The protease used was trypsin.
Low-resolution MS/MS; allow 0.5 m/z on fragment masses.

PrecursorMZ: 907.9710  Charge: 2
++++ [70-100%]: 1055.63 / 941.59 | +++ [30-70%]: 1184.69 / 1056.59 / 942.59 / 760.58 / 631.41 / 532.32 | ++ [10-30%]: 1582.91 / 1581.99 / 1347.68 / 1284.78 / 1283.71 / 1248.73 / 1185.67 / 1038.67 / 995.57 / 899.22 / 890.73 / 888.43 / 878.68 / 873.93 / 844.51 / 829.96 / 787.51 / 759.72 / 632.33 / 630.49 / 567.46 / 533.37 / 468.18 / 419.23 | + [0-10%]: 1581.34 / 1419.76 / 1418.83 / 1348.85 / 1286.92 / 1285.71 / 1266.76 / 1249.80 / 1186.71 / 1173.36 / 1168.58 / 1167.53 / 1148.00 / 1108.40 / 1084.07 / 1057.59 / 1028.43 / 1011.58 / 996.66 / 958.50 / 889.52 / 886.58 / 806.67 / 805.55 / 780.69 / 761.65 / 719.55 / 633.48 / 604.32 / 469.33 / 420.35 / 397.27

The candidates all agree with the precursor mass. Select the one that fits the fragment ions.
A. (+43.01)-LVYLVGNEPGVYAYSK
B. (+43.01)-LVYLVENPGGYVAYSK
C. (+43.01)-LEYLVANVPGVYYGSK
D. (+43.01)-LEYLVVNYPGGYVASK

(+43.01)-LVYLVENPGGYVAYSK, candidate B.

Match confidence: fairly confident, 90%
Peak assignments: 397.27 y3 | 419.23 b3 | 420.35 b3 iso1 | 532.32 b4 | 533.37 b4 iso1 | 567.46 y5 | 631.41 b5 | 632.33 b5 iso1 | 760.58 b6 | 761.65 b6 iso1 | 780.69 y14++ | 787.51 y7 | 829.96 y15++ | 844.51 y8 | 899.22 parent-H2O++ | 941.59 y9 | 942.59 y9 iso1 | 1011.58 b9-NH3 | 1038.67 y10-NH3 | 1055.63 y10 | 1056.59 y10 iso1 | 1184.69 y11 | 1185.67 y11 iso1 | 1248.73 b11 | 1249.80 b11 iso1 | 1266.76 y12-NH3 | 1283.71 y12 | 1284.78 y12 iso1 | 1347.68 b12 | 1348.85 b12 iso1 | 1418.83 b13 | 1419.76 b13 iso1 | 1581.99 b14 | 1582.91 b14 iso1